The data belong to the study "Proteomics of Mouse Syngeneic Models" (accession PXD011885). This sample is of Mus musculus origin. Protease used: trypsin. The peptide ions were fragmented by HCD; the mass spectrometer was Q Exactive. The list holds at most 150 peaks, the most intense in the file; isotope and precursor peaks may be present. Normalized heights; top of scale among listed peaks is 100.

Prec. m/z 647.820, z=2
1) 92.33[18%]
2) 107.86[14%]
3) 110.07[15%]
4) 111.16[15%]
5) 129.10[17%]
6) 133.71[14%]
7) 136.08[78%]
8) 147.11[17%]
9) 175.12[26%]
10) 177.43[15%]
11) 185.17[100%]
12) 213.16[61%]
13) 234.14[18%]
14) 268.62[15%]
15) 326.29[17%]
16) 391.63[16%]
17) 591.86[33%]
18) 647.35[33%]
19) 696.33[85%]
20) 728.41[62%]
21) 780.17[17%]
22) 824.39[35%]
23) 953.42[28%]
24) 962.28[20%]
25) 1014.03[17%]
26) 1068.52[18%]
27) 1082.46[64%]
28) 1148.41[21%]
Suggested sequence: VLEEQSAEFSR, 99%
Elemental formula: C55H87N15O21
Bonds covered: 5 of 10
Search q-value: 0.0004
Protein: Nesprin-2 (Syne2, Q6ZWQ0)
Protein positions: 1678-1688
Taxon: Mus musculus
Neutral mass: 1293.625 Da
What each peak is: 175.12 (y1) | 696.33 (y6) | 824.39 (y7) | 953.42 (y8) | 1082.46 (y9) | 213.16 (b2) | 185.17 (a2)